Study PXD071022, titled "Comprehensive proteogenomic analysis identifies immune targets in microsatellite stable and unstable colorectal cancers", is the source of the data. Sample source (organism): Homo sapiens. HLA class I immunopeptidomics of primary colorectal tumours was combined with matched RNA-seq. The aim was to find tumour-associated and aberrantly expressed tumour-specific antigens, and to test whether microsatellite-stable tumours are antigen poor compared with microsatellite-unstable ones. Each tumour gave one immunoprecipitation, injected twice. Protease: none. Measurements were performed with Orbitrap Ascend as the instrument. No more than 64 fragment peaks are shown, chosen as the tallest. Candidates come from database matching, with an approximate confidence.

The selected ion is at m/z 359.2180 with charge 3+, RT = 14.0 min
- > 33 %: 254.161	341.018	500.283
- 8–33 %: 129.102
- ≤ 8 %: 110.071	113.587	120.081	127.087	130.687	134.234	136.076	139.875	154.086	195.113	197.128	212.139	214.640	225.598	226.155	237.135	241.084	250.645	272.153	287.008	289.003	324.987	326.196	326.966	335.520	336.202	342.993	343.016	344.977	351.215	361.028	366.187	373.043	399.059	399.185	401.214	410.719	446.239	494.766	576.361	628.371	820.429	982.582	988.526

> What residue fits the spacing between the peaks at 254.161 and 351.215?
Subtraction gives 97.054, which matches the residue mass of proline (P) (97.053).

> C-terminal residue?
V (valine).

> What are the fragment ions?
500.283 (y4), 250.645 (y4++), 254.161 (b2), 351.215 (b3), 576.361 (b5), 237.135 (b2-NH3)

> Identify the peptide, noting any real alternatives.
RPPPKPREV
ID confidence: 0.98